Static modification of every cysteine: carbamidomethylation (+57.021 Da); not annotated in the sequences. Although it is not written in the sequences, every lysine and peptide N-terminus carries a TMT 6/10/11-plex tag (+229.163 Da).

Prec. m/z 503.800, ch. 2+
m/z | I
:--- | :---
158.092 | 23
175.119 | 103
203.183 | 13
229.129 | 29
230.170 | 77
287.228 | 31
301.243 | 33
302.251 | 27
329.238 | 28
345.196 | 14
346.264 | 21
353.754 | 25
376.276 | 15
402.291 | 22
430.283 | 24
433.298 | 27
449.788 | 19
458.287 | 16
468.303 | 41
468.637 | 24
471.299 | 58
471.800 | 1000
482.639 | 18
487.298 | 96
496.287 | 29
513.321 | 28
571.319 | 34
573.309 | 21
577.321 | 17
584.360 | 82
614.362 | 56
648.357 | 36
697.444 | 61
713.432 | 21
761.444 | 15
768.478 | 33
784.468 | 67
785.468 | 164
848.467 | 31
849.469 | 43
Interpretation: VTM[Oxidation]AIAR
ID confidence: very likely, 90%
Modifications: oxidation on M3 | Monoisotopic mass: 1005.5844 Da | Share of listed intensity explained: 66% | Bond coverage: 6 of 6 | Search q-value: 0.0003 | Measured neutral mass: 1005.585 Da | Order not fixed by the main ion series: none
Peak labels: 158.092 (y1-NH3) | 175.119 (y1) | 229.129 (y2-NH3) | 230.170 (cleaved tag) | 301.243 (a1) | 329.238 (b1) | 402.291 (a2) | 430.283 (b2) | 471.800 (parent-CH4SO++) | 513.321 (b3-CH4SO) | 577.321 (b3) | 584.360 (b4-CH4SO) | 614.362 (y6-CH4SO) | 648.357 (b4) | 697.444 (b5-CH4SO) | 761.444 (b5) | 768.478 (b6-CH4SO)

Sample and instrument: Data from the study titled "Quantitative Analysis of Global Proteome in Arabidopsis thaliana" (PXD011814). The sample material stems from Arabidopsis thaliana. Recorded for this sample: material: seedling. Proteins were subjected to digestion with trypsin. Fragmentation: HCD; instrument: Q Exactive.